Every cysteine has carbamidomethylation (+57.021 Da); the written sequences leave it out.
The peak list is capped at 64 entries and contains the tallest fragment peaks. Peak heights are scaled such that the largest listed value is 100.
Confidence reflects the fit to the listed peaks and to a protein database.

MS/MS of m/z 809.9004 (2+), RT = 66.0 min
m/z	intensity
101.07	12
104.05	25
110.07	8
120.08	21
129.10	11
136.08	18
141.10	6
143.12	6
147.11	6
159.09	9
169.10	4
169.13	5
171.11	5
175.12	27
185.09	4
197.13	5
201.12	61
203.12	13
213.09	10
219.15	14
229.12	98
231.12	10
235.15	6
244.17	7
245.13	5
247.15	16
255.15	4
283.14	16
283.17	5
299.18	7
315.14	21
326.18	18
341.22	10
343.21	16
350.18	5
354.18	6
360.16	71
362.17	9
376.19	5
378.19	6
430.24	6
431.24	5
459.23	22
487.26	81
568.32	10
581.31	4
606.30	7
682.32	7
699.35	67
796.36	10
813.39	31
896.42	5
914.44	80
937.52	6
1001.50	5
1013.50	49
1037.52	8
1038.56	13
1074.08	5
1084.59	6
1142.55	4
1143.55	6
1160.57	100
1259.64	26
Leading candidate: DLMVFVTNPDGSPAR
Probability: 0.99
PTMs: none
Chemical formula: C70H111N19O23S
Mass error: +2.6 ppm
Matched intensity: 80%
Cleavages seen: 11 of 14
Observed mass: 1617.786 Da
Termini: one end was not made by the enzyme
Stretches of unproven order: D1-L2, P9-D10, P13-A14
Explained peaks:
mz,ion
104.05,Imm-M
120.08,Imm-F
141.10,internal-PA-CO
169.10,internal-PA
175.12,y1
185.09,internal-SP
201.12,a2
203.12,internal-MV-CO
213.09,internal-PD
219.15,internal-VF-CO
229.12,b2
231.12,internal-MV
245.13,internal-LM
247.15,internal-VF
326.18,y3-NH3
343.21,y3
350.18,y7++
360.16,b3
378.19,internal-MVF
430.24,y4
431.24,a4
459.23,b4
487.26,y5
606.30,b5
682.32,y7-NH3
699.35,y7
796.36,y8-NH3
813.39,y8
896.42,y9-H2O
914.44,y9
1013.50,y10
1142.55,y11-H2O
1143.55,y11-NH3
1160.57,y11
1259.64,y12

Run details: Derived from Zalophus californianus. Sample conditions: material: plasma, undepleted. Protein cleavage by trypsin. The measurements were made on Orbitrap Fusion Lumos.